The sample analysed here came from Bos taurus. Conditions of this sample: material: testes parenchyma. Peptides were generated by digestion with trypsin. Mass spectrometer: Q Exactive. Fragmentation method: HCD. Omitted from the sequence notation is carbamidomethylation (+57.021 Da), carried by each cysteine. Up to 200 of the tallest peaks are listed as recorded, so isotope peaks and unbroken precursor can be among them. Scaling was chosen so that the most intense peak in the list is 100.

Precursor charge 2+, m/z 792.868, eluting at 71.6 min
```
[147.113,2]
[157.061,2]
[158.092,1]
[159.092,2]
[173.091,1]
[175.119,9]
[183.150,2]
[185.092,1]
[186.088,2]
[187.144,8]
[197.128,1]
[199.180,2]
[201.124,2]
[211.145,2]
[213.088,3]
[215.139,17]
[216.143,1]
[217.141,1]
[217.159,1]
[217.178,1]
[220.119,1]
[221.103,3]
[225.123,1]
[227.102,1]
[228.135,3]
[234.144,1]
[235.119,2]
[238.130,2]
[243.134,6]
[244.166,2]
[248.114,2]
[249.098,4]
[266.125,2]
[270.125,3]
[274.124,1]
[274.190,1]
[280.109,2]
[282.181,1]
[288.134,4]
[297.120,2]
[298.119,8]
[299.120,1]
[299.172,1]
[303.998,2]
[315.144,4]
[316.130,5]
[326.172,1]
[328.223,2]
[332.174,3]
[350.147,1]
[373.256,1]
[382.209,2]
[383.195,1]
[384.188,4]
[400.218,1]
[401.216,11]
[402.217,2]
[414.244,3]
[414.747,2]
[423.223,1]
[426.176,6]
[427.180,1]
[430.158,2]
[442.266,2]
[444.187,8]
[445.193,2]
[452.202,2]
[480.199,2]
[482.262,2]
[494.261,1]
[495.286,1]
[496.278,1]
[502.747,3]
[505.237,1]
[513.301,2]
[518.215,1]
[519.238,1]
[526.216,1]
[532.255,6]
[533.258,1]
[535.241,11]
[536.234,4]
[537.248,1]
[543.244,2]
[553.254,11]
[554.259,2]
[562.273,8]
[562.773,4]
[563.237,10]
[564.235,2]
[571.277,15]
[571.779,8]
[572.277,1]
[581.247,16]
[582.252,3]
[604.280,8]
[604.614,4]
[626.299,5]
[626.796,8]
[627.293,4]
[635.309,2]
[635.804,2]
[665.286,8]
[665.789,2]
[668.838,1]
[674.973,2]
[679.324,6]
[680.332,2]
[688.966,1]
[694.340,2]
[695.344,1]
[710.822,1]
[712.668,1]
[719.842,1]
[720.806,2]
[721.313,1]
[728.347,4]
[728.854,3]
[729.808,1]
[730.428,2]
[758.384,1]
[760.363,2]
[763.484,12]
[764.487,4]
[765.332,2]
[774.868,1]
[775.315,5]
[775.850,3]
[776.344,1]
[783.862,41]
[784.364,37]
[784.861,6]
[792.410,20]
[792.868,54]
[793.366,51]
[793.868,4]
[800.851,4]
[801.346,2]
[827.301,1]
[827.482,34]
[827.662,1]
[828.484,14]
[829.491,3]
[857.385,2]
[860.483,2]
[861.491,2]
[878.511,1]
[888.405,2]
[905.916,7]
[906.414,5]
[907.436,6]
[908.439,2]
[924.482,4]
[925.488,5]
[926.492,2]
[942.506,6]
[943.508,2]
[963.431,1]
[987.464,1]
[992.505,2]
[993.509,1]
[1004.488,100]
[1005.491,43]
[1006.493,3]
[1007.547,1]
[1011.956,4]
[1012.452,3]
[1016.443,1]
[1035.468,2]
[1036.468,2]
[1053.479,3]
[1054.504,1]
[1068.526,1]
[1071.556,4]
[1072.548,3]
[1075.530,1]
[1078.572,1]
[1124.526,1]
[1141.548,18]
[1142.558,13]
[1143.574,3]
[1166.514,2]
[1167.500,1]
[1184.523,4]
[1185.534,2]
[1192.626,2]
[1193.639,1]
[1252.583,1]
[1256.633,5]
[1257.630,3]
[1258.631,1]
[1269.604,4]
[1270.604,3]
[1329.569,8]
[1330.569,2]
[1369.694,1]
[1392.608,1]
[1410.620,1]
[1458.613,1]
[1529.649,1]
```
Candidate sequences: {"EWQHPDLFMPER": "99%"}
Chemical formula: C72H101N19O20S; Monoisotopic mass: 1583.7191 Da; Backbone bonds with an ion: 9 of 11; Order not shown by the fragments: D6-L7, P10-E11
Peak identities: 175.119 y1, 401.216 y3, 532.255 y4, 679.324 y5, 907.436 y7, 1004.488 y8, 502.747 y8 2+, 1141.548 y9, 571.277 y9 2+, 1269.604 y10, 635.309 y10 2+, 728.347 y11 2+, 316.130 b2, 444.187 b3, 581.247 b4, 1053.479 b8, 1184.523 b9, 1410.620 b11, 158.092 y1-NH3, 384.188 y3-NH3, 987.464 y8-NH3, 1124.526 y9-NH3, 562.273 y9-H2O 2+, 1252.583 y10-NH3, 626.299 y10-H2O 2+, 626.796 y10-NH3 2+, 298.119 b2-H2O, 426.176 b3-H2O, 563.237 b4-H2O, 775.315 b6-H2O, 888.405 b7-H2O, 1035.468 b8-H2O, 1166.514 b9-H2O, 1167.500 b9-NH3, 1392.608 b11-H2O, 288.134 a2, 553.254 a4, 783.862 precursor-H2O 2+, 792.868 precursor 2+, 185.092 int(PD-CO), 213.088 int(PD), 227.102 int(PE), 235.119 int(HP), 238.130 int(QH-CO), 266.125 int(QH), 315.144 int(WQ), 326.172 int(PDL), 350.147 int(HPD), 452.202 int(WQH), 604.280 int(PDLFM), 159.092 imm(W), 299.120 b2-H2O 13C, 402.217 y3 13C, 427.180 b3-H2O 13C, 445.193 b3 13C, 533.258 y4 13C, 554.259 a4 13C, 562.773 y9-H2O 2+ 13C, 564.235 b4-H2O 13C, 571.779 y9 2+ 13C, 572.277 y9 2+ 13C2, 582.252 b4 13C, 627.293 y10-NH3 2+ 13C, 680.332 y5 13C, 728.854 y11 2+ 13C, 784.364 precursor-H2O 2+ 13C, 784.861 precursor-H2O 2+ 13C2, 793.366 precursor 2+ 13C, 793.868 precursor 2+ 13C2, 908.439 y7 13C, 1005.491 y8 13C, 1006.493 y8 13C2, 1036.468 b8-H2O 13C, 1142.558 y9 13C, 1185.534 b9 13C, 1270.604 y10 13C
Another precursor seems to contribute: TLINAEDPPM[Oxidation]IVVR, 2+, precursor 792.43. Ions: 215.139 b2, 274.190 y2, 328.223 b3, 373.256 y3, 442.266 b4, 513.301 b5, 730.428 y6, 827.482 y7, 942.506 y8, 1071.556 y9, 1256.633 y11